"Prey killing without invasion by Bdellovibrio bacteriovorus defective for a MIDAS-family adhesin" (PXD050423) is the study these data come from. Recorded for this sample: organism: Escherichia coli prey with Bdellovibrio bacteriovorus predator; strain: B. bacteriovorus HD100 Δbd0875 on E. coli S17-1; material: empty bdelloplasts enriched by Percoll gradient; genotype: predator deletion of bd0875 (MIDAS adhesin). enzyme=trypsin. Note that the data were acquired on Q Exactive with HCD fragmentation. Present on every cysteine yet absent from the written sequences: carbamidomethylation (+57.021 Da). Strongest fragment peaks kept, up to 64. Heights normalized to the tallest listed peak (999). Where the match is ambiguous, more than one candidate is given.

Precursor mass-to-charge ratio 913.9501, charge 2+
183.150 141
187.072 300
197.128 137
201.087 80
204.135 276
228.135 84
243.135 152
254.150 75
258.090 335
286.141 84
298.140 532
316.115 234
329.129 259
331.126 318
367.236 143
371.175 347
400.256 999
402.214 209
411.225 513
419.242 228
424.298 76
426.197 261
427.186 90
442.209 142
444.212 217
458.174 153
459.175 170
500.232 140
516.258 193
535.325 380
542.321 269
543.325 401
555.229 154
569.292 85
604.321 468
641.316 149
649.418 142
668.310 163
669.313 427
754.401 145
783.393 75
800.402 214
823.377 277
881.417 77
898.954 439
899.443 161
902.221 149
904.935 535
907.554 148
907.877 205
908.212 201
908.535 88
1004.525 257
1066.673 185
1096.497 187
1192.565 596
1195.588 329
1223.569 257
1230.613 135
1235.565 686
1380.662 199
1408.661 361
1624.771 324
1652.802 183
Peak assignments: b4-H2O = 331.126, y3-NH3 = 402.214, y3 = 419.242, b5-H2O = 444.212, y4-NH3 = 516.258, y5 = 604.321, y14 2+ = 783.393, b8 = 823.377, prec-H2O 2+ = 904.935, y9 = 1004.525, a12 = 1195.588, b12 = 1223.569, y11-NH3 = 1235.565, a14 = 1380.662, b14 = 1408.661, b16 = 1652.802
Assignment: SSSSLLPELSAEANPFR, carrying a sodium ion in place of a proton (+21.982 Da) at an undetermined site
Assignment confidence: 25%
Next best: other [75%]